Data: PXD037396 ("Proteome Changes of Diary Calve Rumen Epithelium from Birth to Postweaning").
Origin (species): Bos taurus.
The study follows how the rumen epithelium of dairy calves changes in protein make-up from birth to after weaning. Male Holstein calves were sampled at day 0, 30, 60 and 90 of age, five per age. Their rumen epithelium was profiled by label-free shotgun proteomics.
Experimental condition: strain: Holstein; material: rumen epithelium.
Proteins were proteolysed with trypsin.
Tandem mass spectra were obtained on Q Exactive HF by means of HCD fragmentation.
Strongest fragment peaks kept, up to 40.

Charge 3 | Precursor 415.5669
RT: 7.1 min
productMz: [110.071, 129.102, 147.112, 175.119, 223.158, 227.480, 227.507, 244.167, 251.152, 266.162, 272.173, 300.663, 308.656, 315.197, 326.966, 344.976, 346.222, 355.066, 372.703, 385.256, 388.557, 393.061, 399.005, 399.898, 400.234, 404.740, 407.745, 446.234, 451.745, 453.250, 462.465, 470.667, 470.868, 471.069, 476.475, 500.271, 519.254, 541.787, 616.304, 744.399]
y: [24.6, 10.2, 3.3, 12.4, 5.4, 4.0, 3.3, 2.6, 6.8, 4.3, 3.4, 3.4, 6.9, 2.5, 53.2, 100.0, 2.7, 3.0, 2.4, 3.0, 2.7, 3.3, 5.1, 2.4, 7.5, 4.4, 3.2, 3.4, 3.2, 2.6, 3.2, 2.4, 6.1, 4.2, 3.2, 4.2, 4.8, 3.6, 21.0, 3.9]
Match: HLLHKPSEQR
Conf.: almost certain, 99%
Modified residues: none
Elemental formula: C54H89N19O15
Cleavages seen: 5 of 9
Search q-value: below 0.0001
Source protein: Ribonucleoside-diphosphate reductase subunit M2 (RRM2, A0AAA9TZT4)
Position in protein: 319-328
Taxon: Bos taurus
Precursor neutral mass: 1243.679 Da
Order not fixed by the main ion series: H1-L2, L3-H4, S7-Q9
Matched peaks: y1 175.119 | y4 519.254 | y5 616.304 | y5(2+) 308.656 | y6 744.399 | y6(2+) 372.703 | b2 251.152 | b5(2+) 315.197 | b3-H2O 346.222 | a2 223.158 | Imm-H 110.071